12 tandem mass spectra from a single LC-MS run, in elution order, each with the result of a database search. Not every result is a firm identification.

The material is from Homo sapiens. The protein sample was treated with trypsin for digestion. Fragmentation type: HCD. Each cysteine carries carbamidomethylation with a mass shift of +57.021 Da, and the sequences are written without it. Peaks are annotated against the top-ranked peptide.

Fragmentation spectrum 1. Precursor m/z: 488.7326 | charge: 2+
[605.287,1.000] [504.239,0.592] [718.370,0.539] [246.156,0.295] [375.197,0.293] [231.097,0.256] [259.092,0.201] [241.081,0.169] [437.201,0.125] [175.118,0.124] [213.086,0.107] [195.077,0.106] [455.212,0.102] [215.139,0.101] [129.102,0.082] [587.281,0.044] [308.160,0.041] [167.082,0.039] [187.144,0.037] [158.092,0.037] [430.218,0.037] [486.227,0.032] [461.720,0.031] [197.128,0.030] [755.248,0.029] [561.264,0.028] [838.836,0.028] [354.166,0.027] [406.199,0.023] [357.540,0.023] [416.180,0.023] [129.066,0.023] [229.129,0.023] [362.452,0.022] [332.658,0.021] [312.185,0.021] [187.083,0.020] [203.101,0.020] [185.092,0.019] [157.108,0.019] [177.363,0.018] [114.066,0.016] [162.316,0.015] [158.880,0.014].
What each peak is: 175.118 y1 | 246.156 y2 | 375.197 y3 | 504.239 y4 | 605.287 y5 | 718.370 y6 | 259.092 b2 | 157.108 y1-H2O | 158.092 y1-NH3 | 229.129 y2-NH3 | 486.227 y4-H2O | 587.281 y5-H2O | 241.081 b2-H2O | 354.166 b3-H2O | 455.212 b4-H2O | 231.097 a2 | 187.144 internal LT-CO | 197.128 internal LT-H2O | 215.139 internal LT
Possible identities: {"EQ(deam)LTEEAR": "99%"}
Elemental formula: C39H65N11O18 | Protein's organism: Homo sapiens

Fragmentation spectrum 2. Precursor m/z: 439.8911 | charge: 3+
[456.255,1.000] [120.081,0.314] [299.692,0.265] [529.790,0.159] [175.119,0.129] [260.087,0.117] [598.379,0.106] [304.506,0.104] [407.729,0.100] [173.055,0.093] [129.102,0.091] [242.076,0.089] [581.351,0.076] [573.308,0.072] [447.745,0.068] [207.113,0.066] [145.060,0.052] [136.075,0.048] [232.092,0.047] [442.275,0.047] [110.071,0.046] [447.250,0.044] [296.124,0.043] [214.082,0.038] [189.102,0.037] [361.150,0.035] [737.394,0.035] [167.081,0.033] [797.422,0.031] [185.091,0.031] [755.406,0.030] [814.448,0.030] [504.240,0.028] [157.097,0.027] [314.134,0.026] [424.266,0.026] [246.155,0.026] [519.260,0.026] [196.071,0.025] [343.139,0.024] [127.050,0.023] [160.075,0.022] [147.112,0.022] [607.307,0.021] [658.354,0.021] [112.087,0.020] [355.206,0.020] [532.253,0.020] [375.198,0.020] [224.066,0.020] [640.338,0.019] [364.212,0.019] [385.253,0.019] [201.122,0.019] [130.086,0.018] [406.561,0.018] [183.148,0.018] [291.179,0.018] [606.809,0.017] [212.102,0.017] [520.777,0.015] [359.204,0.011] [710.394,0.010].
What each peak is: 175.119 y1 | 598.379 y5 | 299.692 y5 2+ | 364.212 y6 2+ | 814.448 y7 | 407.729 y7 2+ | 456.255 y8 2+ | 529.790 y9 2+ | 573.308 y10 2+ | 173.055 b2 | 260.087 b3 | 581.351 y5-NH3 | 291.179 y5-NH3 2+ | 710.394 y6-NH3 | 355.206 y6-H2O 2+ | 797.422 y7-NH3 | 447.250 y8-H2O 2+ | 447.745 y8-NH3 2+ | 242.076 b3-H2O | 145.060 a2 | 232.092 a3 | 157.097 internal PS-CO | 167.081 internal PS-H2O | 185.091 internal PS | 296.124 internal PSE-H2O | 314.134 internal PSE | 424.266 internal PGLR | 112.087 imm(R-NH3) | 120.081 imm(F)
Possible identities: {"DGSFPSEPGLRR": "99%"}
Elemental formula: C56H88N18O19 | Protein's organism: Homo sapiens

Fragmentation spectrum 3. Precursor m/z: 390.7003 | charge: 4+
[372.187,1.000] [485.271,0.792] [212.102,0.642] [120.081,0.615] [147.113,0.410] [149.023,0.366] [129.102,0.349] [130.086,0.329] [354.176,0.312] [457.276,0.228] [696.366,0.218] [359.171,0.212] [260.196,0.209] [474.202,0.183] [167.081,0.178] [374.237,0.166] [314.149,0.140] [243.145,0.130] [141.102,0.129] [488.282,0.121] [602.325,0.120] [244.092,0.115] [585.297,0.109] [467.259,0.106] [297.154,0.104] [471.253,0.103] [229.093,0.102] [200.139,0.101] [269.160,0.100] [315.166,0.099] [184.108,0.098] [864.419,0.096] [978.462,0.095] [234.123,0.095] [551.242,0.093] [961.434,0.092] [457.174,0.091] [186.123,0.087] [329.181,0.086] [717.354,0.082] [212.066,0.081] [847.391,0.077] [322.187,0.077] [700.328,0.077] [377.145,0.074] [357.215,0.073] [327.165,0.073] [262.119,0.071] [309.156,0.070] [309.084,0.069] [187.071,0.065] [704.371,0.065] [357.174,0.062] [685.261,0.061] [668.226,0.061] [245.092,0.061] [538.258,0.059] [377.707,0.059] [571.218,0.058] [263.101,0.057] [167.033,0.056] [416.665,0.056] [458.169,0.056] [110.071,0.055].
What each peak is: 147.113 y1 | 260.196 y2 | 374.237 y3 | 488.282 y4 | 602.325 y5 | 717.354 y6 | 864.419 y7 | 978.462 y8 | 538.258 y9 2+ | 186.123 b2 | 315.166 b3 | 372.187 b4 | 485.271 b5 | 696.366 b7 | 129.102 y1-H2O | 130.086 y1-NH3 | 357.215 y3-NH3 | 471.253 y4-NH3 | 585.297 y5-NH3 | 700.328 y6-NH3 | 847.391 y7-NH3 | 961.434 y8-NH3 | 297.154 b3-H2O | 354.176 b4-H2O | 467.259 b5-H2O | 457.276 a5 | 184.108 internal PN-CO | 187.071 internal GE | 212.102 internal PN | 229.093 internal NN | 234.123 internal NF-CO | 244.092 internal GEG | 262.119 internal NF | 263.101 internal FD | 357.174 internal GEGL | 359.171 internal PNF | 377.145 internal NFD | 120.081 imm(F)
Possible identities: {"KGEGLPNFDNNNIK": "99%"}
Elemental formula: C67H106N20O23 | Protein's organism: Homo sapiens

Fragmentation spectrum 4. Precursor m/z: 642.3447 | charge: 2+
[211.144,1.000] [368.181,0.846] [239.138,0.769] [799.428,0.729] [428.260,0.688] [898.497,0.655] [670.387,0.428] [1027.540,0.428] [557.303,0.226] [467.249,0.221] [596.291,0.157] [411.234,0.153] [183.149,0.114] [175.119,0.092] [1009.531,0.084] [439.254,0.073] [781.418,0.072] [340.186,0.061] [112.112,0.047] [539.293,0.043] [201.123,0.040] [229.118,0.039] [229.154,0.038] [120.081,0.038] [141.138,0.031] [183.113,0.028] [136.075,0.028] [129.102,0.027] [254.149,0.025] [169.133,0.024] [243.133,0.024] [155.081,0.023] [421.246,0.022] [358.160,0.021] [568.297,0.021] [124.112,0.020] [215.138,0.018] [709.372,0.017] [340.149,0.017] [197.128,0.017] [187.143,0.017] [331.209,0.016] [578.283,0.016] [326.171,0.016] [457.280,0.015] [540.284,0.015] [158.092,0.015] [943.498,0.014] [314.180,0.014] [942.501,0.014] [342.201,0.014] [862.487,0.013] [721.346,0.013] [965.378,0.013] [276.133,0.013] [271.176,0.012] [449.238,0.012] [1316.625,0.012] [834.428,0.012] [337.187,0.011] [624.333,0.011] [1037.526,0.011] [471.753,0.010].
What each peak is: 175.119 y1 | 331.209 y3 | 428.260 y4 | 557.303 y5 | 670.387 y6 | 799.428 y7 | 898.497 y8 | 1027.540 y9 | 158.092 y1-NH3 | 314.180 y3-NH3 | 411.234 y4-NH3 | 539.293 y5-H2O | 781.418 y7-H2O | 1009.531 y9-H2O | 239.138 b2-H2O | 368.181 b3-H2O | 467.249 b4-H2O | 596.291 b5-H2O | 709.372 b6-H2O | 229.154 a2 | 155.081 internal PG | 201.123 internal EV-CO | 215.138 internal LE-CO | 229.118 internal EV | 243.133 internal LE | 254.149 internal PGV | 340.149 internal EVE-H2O | 340.186 internal IEP | 342.201 internal LEV | 358.160 internal EVE
Possible identities: {"(ac)-TLEVEIEPGVR": "99%"}
Elemental formula: C56H94N14O20 | Protein's organism: Homo sapiens

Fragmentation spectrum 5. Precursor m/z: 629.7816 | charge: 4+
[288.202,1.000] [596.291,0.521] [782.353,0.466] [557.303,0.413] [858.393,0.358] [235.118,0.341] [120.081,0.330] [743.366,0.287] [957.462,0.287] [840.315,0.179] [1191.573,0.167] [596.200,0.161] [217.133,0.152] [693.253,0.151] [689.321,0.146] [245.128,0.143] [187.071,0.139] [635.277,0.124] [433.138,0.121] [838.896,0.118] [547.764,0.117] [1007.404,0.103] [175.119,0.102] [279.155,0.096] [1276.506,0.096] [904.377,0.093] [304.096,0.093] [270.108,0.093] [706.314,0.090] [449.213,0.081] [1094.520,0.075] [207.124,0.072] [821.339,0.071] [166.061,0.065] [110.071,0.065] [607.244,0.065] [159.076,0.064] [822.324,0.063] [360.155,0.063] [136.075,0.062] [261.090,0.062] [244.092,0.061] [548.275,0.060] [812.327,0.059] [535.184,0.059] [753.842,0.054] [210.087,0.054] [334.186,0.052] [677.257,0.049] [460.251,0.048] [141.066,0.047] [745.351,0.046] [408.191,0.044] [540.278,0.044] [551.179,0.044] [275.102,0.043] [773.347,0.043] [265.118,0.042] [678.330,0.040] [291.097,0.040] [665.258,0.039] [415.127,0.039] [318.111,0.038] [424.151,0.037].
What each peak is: 175.119 y1 | 288.202 y2 | 460.251 y4 | 557.303 y5 | 279.155 y5 2+ | 743.366 y7 | 858.393 y8 | 957.462 y9 | 1094.520 y10 | 547.764 y10 2+ | 1191.573 y11 | 596.291 y11 2+ | 689.321 y13 2+ | 753.842 y14 2+ | 782.353 y15 2+ | 838.896 y16 2+ | 304.096 b3 | 433.138 b4 | 596.200 b5 | 693.253 b6 | 840.315 b7 | 540.278 y5-NH3 | 773.347 y15-H2O 2+ | 415.127 b4-H2O | 665.258 a6 | 812.327 a7 | 159.076 internal GE-CO | 187.071 internal GE | 207.124 internal PH-CO | 217.133 internal PF-CO | 235.118 internal PH | 244.092 internal GEG | 245.128 internal PF | 261.090 internal ME | 270.108 internal PGD | 318.111 internal GME | 334.186 internal PHV | 408.191 internal YPF | 424.151 internal MEY | 449.213 internal PHVD | 635.277 internal PHVDGE | 110.071 imm(H) | 120.081 imm(F) | 136.075 imm(Y)
Possible identities: {"DGMEYPFIGEGEPHVDGEPGDLR": "99%"}
Elemental formula: C109H158N28O39S | Protein's organism: Homo sapiens

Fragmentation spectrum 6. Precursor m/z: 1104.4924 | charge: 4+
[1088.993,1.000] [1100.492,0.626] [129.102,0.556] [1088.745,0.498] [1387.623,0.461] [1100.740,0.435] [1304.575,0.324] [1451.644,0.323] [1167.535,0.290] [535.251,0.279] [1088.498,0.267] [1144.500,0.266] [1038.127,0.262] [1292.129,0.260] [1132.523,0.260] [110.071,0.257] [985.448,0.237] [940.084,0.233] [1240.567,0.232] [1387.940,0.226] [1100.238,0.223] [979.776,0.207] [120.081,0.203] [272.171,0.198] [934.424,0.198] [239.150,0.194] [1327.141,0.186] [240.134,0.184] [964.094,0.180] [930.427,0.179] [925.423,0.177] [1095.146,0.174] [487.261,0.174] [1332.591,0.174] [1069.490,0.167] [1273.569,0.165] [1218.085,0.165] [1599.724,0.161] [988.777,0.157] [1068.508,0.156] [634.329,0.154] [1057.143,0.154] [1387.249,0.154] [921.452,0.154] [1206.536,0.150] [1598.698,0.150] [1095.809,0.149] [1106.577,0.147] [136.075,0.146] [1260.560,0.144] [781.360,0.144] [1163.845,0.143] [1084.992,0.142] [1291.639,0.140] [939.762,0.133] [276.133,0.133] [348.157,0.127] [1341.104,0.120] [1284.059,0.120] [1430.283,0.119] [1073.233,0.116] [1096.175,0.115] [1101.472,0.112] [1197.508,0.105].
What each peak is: 272.171 y2 | 487.261 y5 | 634.329 y6 | 781.360 y7 | 985.448 y9 | 1132.523 y10 | 1304.575 y12 | 1451.644 y13 | 1598.698 y14 | 1260.560 y34 3+ | 1332.591 y36 3+ | 535.251 b4 | 925.423 b16 2+ | 939.762 b25 3+ | 988.777 b26 3+ | 1095.146 b29 3+ | 921.452 y9-CH4SO | 1240.567 y12-CH4SO | 239.150 b2-H2O | 240.134 b2-NH3 | 120.081 b2-H2O 2+ | 1100.492 b20-H2O 2+ | 1088.498 precursor-CH4SO 4+ | 1100.238 precursor-NH3 4+ | 110.071 imm(H) | 136.075 imm(Y) | 1088.745 precursor-CH4SO 4+ iso1 | 1088.993 precursor-CH4SO 4+ iso2
Possible identities: {"KQYDTYGEEGLKDGHQSSHGDIFSHFFGDFGFM(ox)FGGTPR": "90%"}
Elemental formula: C199H272N52O62S | Protein's organism: Homo sapiens

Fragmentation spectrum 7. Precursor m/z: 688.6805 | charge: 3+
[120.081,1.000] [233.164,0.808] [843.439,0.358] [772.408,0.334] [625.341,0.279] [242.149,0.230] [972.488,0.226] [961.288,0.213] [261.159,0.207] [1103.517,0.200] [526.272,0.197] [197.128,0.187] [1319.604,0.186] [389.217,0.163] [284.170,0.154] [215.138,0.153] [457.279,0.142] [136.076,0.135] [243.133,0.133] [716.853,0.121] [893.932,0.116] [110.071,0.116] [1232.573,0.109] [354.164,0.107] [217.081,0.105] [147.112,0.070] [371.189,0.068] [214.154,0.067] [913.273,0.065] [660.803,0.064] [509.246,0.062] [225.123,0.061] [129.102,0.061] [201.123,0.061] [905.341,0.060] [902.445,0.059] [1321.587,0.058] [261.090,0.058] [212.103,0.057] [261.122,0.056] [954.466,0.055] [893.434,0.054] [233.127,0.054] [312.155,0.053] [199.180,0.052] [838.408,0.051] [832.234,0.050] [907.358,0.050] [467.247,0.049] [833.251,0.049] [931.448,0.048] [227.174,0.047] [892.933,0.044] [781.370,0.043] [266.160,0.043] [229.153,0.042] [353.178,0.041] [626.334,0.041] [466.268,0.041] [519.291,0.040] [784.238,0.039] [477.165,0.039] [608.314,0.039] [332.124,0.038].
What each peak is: 147.112 y1 | 284.170 y2 | 526.272 y4 | 625.341 y5 | 772.408 y6 | 843.439 y7 | 972.488 y8 | 1232.573 y10 | 1319.604 y11 | 716.853 y12 2+ | 781.370 y13 2+ | 261.159 b2 | 389.217 b3 | 129.102 y1-H2O | 266.160 y2-H2O | 509.246 y4-NH3 | 608.314 y5-NH3 | 892.933 y15-H2O 2+ | 893.434 y15-NH3 2+ | 233.164 a2 | 201.123 internal LS | 214.154 internal LQ-CO | 215.138 internal LE-CO | 217.081 internal SE | 225.123 internal LE-H2O | 242.149 internal LQ | 243.133 internal LE | 261.090 internal EM | 332.124 internal MEA | 371.189 internal QLE | 477.165 internal SEME | 110.071 imm(H) | 120.081 imm(F) | 893.932 y15-NH3 2+ iso1
Possible identities: {"FLQLELSEMEAFVNQHK with an M+1 precursor": "90%"}
Elemental formula: C93H143N23O28S | Protein's organism: Homo sapiens

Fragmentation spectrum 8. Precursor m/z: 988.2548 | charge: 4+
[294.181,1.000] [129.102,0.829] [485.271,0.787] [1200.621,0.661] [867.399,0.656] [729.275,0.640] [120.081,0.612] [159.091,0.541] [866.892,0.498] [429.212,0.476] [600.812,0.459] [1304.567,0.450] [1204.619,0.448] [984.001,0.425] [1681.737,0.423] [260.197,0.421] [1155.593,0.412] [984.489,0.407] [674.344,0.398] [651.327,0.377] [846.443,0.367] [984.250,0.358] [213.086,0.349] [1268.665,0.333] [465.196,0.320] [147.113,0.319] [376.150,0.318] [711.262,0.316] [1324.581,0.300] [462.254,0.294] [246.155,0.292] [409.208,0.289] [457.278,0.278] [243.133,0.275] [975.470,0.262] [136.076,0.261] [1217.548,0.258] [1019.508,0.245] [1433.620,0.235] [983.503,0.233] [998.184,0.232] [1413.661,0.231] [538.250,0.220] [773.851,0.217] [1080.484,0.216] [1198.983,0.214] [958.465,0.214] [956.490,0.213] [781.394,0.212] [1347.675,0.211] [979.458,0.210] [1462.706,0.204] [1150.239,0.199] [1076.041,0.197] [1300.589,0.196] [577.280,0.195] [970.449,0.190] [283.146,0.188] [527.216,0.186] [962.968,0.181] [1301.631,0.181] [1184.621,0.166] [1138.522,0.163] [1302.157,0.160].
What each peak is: 246.155 y2 | 846.443 y7 | 975.470 y8 | 1200.621 y10 | 600.812 y10 2+ | 1347.675 y11 | 674.344 y11 2+ | 1462.706 y12 | 781.394 y13 2+ | 962.968 y16 2+ | 1019.508 y17 2+ | 1076.041 y18 2+ | 1204.619 y21 2+ | 1268.665 y22 2+ | 1155.593 y30 3+ | 485.271 b5 | 958.465 b9 | 1300.589 b12 | 1413.661 b13 | 956.490 b18 2+ | 457.278 a5 | 983.503 precursor-H2O 4+ | 120.081 imm(F)
Possible identities: {"KGEGLPNFDNNNIKGSLIITFDVDFPKEQLTEEAR with an M+1 precursor": "90%"}
Elemental formula: C175H274N46O58 | Protein's organism: Homo sapiens

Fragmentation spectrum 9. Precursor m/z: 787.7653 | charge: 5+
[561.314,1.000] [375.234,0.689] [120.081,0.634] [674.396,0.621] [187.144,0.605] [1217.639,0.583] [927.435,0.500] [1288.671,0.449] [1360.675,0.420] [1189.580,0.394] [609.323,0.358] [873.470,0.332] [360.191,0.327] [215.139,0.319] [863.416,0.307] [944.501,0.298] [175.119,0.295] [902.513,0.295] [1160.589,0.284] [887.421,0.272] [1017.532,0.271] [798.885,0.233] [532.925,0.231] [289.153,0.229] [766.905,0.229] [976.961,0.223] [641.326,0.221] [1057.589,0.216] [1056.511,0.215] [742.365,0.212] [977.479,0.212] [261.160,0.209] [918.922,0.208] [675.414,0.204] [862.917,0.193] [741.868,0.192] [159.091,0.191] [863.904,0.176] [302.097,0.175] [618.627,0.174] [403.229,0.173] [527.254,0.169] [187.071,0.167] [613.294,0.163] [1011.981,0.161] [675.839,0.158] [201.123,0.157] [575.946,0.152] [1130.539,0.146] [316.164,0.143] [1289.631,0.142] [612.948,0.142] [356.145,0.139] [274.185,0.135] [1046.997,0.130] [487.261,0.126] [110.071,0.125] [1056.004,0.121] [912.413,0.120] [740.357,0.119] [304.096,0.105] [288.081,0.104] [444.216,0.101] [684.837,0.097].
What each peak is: 175.119 y1 | 274.185 y2 | 375.234 y3 | 561.314 y4 | 674.396 y5 | 902.513 y7 | 1017.532 y8 | 1189.580 y10 | 912.413 y16 2+ | 740.357 b6 | 887.421 b7 | 444.216 b7 2+ | 641.326 b11 2+ | 684.837 b12 2+ | 741.868 b13 2+ | 798.885 b14 2+ | 532.925 b14 3+ | 862.917 b15 2+ | 927.435 b16 2+ | 618.627 b16 3+ | 976.961 b17 2+ | 1056.004 b19 2+ | 527.254 b9-H2O 2+ | 675.839 b12-H2O 2+ | 918.922 b16-NH3 2+ | 1011.981 b18-NH3 2+ | 1046.997 b19-H2O 2+ | 187.071 internal GE | 201.123 internal LS | 288.081 internal GDD | 302.097 internal GED | 110.071 imm(H) | 120.081 imm(F) | 159.091 imm(W) | 742.365 b13 2+ iso1 | 863.416 b15 2+ iso1 | 1056.511 b19 2+ iso1
Possible identities: {"NLHTHHFPSPLSNNQEVSAFGEDGEGDDLDLWTVR with an M+1 precursor": "90%"}
Elemental formula: C171H249N49O59 | Protein's organism: Homo sapiens

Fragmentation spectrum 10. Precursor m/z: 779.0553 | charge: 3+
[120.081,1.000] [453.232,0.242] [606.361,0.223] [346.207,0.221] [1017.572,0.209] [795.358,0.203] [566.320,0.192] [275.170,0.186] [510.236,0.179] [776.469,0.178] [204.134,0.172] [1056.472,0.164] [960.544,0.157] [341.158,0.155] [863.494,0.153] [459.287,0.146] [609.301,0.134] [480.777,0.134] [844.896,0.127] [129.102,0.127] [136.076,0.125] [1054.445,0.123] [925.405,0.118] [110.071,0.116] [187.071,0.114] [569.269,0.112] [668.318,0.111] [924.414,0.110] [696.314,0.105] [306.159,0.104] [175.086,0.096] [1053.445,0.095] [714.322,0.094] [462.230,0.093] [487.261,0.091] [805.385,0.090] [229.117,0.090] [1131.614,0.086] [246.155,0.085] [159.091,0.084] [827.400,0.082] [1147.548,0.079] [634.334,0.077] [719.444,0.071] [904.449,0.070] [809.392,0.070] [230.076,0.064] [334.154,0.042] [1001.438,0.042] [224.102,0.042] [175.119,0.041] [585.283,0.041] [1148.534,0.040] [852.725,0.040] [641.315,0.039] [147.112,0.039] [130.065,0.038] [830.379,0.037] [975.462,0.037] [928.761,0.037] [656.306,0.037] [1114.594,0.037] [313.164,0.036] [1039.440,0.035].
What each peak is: 147.112 y1 | 204.134 y2 | 275.170 y3 | 346.207 y4 | 459.287 y5 | 606.361 y6 | 719.444 y7 | 776.469 y8 | 863.494 y9 | 960.544 y10 | 480.777 y10 2+ | 1017.572 y11 | 1131.614 y12 | 714.322 b6 | 827.400 b7 | 1056.472 b9 | 129.102 y1-H2O | 1114.594 y12-NH3 | 510.236 b5-H2O | 696.314 b6-H2O | 809.392 b7-H2O | 924.414 b8-H2O | 1039.440 b9-NH3 | 229.117 internal ID | 230.076 internal DN | 341.158 internal PGW | 569.269 internal PGWID | 585.283 internal PFPGW | 120.081 imm(F) | 159.091 imm(W)
Possible identities: {"EPFPGWIDNFNGPSGLFIAAGK with an M+1 precursor": "80%", "EPFPGWIDN(deam)FNGPSGLFIAAGK": "5%"}
The 1 Da shift has two readings: isotope or deamidation.
Protein's organism: Homo sapiens

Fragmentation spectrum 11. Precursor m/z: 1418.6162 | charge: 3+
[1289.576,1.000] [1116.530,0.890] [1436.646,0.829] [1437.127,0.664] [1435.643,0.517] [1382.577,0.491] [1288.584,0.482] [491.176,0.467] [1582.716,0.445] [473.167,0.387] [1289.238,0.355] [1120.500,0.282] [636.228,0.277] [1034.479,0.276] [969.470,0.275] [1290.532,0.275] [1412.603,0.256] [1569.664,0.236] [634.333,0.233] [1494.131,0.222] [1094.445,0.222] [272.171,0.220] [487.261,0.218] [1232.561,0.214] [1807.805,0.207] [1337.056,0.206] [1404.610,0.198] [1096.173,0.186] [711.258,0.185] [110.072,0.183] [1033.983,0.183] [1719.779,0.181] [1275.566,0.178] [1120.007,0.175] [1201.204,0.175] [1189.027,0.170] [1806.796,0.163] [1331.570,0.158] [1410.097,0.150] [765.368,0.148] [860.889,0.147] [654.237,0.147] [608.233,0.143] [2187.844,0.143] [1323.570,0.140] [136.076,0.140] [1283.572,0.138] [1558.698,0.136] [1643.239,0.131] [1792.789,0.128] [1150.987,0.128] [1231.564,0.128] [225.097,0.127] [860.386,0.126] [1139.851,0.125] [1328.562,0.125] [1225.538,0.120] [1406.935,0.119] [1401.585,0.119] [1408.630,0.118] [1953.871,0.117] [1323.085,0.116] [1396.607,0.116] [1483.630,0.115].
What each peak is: 272.171 y2 | 487.261 y5 | 634.333 y6 | 765.368 y7 | 969.470 y9 | 1116.530 y10 | 1231.564 y11 | 1288.584 y12 | 1435.643 y13 | 1582.716 y14 | 1719.779 y15 | 860.386 y15 2+ | 1806.796 y16 | 1953.871 y17 | 1033.983 y18 2+ | 1120.007 y20 2+ | 1275.566 y23 2+ | 1436.646 y26 2+ | 1494.131 y27 2+ | 1643.239 y30 2+ | 491.176 b4 | 654.237 b5 | 711.258 b6 | 1382.577 b12 | 2187.844 b20 | 1094.445 b20 2+ | 1150.987 b21 2+ | 1410.097 b25 2+ | 1483.630 b26 2+ | 1569.664 b28 2+ | 473.167 b4-H2O | 636.228 b5-H2O | 1401.585 b25-NH3 2+ | 1412.603 precursor-H2O 3+ | 225.097 internal SH | 110.072 imm(H) | 136.076 imm(Y) | 860.889 y15 2+ iso1 | 1034.479 y18 2+ iso1 | 1120.500 y20 2+ iso1 | 1807.805 y16 iso1
Possible identities: {"(pyro)-QYDTYGEEGLKDGHQSSHGDIFSHFFGDFGFMFGGTPR": "99%"}
Elemental formula: C193H257N49O60S | Protein's organism: Homo sapiens

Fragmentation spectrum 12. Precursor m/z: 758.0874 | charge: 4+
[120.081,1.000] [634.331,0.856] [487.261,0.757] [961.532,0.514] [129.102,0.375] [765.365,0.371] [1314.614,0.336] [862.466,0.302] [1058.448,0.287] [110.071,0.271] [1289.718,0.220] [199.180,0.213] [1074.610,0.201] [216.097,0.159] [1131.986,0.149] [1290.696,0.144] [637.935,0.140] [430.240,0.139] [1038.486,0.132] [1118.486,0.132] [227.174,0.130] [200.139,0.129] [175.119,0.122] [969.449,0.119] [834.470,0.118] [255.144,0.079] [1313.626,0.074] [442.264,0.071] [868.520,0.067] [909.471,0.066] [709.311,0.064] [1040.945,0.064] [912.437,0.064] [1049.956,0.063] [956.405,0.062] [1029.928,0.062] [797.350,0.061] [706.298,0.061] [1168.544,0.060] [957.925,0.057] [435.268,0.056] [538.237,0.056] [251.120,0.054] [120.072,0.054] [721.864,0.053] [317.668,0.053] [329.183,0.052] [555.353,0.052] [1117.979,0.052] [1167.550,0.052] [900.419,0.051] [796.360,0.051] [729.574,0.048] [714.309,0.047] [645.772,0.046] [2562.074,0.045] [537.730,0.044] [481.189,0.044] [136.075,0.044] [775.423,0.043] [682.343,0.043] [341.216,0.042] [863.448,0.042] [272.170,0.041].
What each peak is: 175.119 y1 | 272.170 y2 | 430.240 y4 | 487.261 y5 | 634.331 y6 | 317.668 y6 2+ | 765.365 y7 | 912.437 y8 | 969.449 y9 | 255.144 y2-NH3 | 709.311 y13-H2O 2+ | 216.097 internal QS | 110.071 imm(H) | 120.081 imm(F)
Possible identities: {"(ac)-DGHQSSHGDIFSHFFGDFGFMFGGTPR": "90%"}
Elemental formula: C138H181N37O40S | Protein's organism: Homo sapiens